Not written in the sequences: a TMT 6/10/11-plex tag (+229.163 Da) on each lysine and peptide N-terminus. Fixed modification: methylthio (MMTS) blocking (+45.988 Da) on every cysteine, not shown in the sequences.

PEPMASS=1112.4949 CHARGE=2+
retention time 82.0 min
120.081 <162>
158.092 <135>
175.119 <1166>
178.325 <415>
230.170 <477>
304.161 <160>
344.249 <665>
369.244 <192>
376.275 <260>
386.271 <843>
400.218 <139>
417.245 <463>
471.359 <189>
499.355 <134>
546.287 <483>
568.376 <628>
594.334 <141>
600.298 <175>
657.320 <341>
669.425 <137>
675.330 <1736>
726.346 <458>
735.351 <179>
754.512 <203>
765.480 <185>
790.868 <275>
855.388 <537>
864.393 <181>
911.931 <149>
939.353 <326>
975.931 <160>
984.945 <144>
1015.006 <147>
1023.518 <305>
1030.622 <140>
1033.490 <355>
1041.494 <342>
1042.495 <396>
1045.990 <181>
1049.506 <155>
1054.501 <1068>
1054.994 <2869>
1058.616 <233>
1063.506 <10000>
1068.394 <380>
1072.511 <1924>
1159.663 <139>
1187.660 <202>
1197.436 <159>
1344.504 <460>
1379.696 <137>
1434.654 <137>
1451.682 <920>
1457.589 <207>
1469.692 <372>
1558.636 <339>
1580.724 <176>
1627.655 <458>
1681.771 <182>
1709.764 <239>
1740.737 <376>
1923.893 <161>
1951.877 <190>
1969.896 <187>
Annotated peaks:
1063.506	parent-H3PO4++
675.330	y5
175.119	y1
1451.682	b10-H3PO4
386.271	b1
568.376	b3-H3PO4
855.388	b12-H3PO4++
546.287	y4
230.170	tag ion
417.245	y3
1344.504	y10
726.346	b10-H3PO4++
1627.655	y13-H3PO4
1068.394	y8
1740.737	y14-H3PO4
657.320	y5-H2O
1558.636	y12
939.353	y7
790.868	b11-H3PO4++
1709.764	b12-H3PO4
1058.616	b7-H3PO4
1457.589	y11
1187.660	b8-H3PO4
471.359	a2
1580.724	b11-H3PO4
120.081	F immonium
304.161	y2
1197.436	y9
911.931	b13-H3PO4++
594.334	b8-H3PO4++
400.218	y3-NH3
669.425	b4-H3PO4
158.092	y1-NH3
499.355	b2
Best candidate: RLS[+79.9663]TIFEECDEELER
Confidence: 0.98
Modified residues: phosphorylation on S3; Calculated mass: 2222.9792 Da; Matched intensity: 66%; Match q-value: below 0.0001; Measured neutral mass: 2222.975 Da; Order taken from the database: C9-D10

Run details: Sample from Mus musculus. Peptides were produced with trypsin as the protease. MS/MS acquired on Orbitrap Fusion Lumos.